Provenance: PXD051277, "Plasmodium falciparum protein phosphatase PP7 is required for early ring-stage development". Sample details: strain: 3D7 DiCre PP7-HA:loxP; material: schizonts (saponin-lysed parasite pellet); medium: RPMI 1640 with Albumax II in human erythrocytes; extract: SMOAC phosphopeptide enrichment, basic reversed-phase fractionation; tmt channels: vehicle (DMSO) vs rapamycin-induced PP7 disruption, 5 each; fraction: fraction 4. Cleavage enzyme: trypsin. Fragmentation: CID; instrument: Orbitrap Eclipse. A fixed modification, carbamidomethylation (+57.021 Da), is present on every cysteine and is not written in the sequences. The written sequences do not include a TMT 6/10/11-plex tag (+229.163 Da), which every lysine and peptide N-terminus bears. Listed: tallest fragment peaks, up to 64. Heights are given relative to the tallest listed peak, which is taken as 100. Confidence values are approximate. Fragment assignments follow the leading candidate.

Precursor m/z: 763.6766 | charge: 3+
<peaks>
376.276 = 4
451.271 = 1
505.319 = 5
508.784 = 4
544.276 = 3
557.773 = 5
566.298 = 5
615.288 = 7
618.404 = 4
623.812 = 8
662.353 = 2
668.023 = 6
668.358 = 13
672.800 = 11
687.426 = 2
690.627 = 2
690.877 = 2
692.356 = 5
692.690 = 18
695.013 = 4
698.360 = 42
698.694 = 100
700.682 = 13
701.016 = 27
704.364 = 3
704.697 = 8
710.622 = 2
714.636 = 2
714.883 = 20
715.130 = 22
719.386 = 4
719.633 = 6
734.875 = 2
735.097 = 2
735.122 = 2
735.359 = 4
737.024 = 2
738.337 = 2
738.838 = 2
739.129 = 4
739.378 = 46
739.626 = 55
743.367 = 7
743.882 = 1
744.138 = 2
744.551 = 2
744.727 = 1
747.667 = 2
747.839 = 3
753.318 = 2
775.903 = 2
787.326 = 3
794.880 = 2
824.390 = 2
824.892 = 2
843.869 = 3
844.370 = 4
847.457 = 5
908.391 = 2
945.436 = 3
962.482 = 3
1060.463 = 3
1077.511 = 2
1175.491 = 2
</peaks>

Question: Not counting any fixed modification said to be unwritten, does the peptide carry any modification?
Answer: Yes (phosphorylation on S3 and phosphorylation on S9).

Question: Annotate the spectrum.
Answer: 376.276 = y1 | 505.319 = y2 | 618.404 = y3 | 945.436 = y5 | 1060.463 = y6 | 1175.491 = y7 | 824.390 = y9++ | 557.773 = b5++ | 615.288 = b6++ | 672.800 = b7++ | 687.426 = y4-H3PO4 | 847.457 = y5-H3PO4 | 962.482 = y6-H3PO4 | 1077.511 = y7-H3PO4 | 544.276 = b3-H3PO4 | 451.271 = b4-H3PO4++ | 508.784 = b5-H3PO4++ | 566.298 = b6-H3PO4++ | 623.812 = b7-H3PO4++ | 787.326 = b9-H3PO4++ | 843.869 = b10-H3PO4++ | 908.391 = b11-H3PO4++ | 824.892 = y9++ iso1 | 844.370 = b10-H3PO4++ iso1

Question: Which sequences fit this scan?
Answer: MNS[+79.9663]KDDDCS[+79.9663]IEK
Assignment confidence: 0.99
Not ruled out: none in contention

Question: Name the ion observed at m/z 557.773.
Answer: m/z 557.773 corresponds to b5++, i.e. the first 5 residues (MNSKD), charge 2+.

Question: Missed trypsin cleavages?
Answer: Cleavage was missed after K4, for a total of 1.